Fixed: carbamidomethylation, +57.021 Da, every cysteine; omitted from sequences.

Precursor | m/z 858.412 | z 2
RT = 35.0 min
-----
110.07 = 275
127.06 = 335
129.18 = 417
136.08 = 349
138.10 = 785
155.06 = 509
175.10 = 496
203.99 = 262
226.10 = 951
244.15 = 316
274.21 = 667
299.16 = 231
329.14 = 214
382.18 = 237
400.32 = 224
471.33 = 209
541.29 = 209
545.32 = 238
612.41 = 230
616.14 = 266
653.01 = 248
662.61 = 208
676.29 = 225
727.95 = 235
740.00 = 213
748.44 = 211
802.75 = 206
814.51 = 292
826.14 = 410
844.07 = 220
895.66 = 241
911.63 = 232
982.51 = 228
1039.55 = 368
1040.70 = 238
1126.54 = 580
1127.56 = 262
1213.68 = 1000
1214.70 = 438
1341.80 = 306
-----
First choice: ATAMQSSGSFNYARPK - 0.98
Modifications: none | Chemical formula: C73H114N22O24S | Calculated mass: 1714.8097 Da | Protein: Palladin (Palld, Q9ET54)
Peaks accounted for:
ion	m/z
y3 +RPK	400.32
y4 +A	471.33
y6 +NY	748.44
y7 +F	895.66
y8 +S	982.51
y9 +G	1039.55
y10 +S	1126.54
y11 +S	1213.68
y12 +Q	1341.80
y1-H2O	129.18
y3-H2O	382.18
b2-H2O	155.06
b3-H2O or y2-H2O	226.10
y2 or b3	244.15
y13-H2O(2+) or b14-H2O(2+)	727.95
immonium Y	136.08
y9 isotope	1040.70
y10 isotope	1127.56
y11 isotope	1214.70

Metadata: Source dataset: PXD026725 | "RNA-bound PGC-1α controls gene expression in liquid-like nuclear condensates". Sampled organism(s): Mus musculus. The study asks how the C-terminal domain of the transcriptional coactivator PGC-1α binds RNA and assembles protein complexes in muscle cells. Recombinant His-tagged PGC-1α CTD was used to pull down interacting proteins from C2C12 myotube nuclear extracts, with or without RNase treatment, against no-bait controls; TMT proteomics was also performed. The peptides result from digestion with trypsin. Fragment masses are of low resolution, good to about 0.5 m/z.